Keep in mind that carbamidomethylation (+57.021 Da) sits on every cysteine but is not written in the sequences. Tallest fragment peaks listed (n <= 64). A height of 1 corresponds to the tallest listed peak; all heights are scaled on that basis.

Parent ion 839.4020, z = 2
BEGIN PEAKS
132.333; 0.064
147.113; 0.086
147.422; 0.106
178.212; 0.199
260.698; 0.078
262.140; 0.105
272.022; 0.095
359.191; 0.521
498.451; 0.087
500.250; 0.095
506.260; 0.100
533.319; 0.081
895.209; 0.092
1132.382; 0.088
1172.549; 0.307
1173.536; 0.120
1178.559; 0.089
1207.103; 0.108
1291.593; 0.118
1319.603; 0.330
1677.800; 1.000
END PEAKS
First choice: DRIN(+0.98)DDLISEFPDK - good
Modifications: deamidation on N4
Formula: C72H112N18O28
Theoretical neutral mass: 1676.7893 Da
Precursor error: +0.1 ppm
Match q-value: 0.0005
Measured neutral mass: 1676.789 Da
Peak assignments:
y1 147.113
y2 262.140
y3 359.191
y4 506.260
y10 1178.559
b4 500.250
b10 1172.549
b11 1319.603
prec 1677.800

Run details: The study's record names Spodoptera frugiperda and Trichoplusia ni. The sample: strain: High Five; material: cells; extract: tryptic peptides, high pH reversed-phase prefractionated; method: MaxQuant Andromeda peak list, HCD FTMS. Proteins were subjected to digestion with trypsin. Where isotope peaks gave a fragment's charge, it was converted to its singly charged m/z.